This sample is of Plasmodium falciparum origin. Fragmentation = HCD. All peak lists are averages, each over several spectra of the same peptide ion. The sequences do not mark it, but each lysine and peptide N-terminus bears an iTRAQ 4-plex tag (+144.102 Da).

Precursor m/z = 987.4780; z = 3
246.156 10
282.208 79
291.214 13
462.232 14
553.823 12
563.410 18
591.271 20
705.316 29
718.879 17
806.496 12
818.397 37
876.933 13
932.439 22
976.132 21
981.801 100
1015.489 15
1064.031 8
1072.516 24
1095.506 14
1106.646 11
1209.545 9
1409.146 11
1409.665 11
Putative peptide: TSEENINYNSNNSNENSVQDKK
Reliability: 0.99
Modifications: only the fixed ones; Molecular formula: C112[13C]9H194N35[15N]3O48; Backbone bonds with an ion: 13 of 21; Stretches of unproven order: S2-E3, S10-N12, S13-E15, N16-V18, Q19-D20
Assigned peaks: b1 (246.16); y2++ (282.21); y1 (291.21); b3 (462.23); y7++ (553.82); y2 (563.41); b4 (591.27); b5 (705.32); y10++ (718.88); y4 (806.50); b6 (818.40); b7 (932.44); parent-NH3+++ (981.80); b8 (1095.51); y7 (1106.65); b9 (1209.55)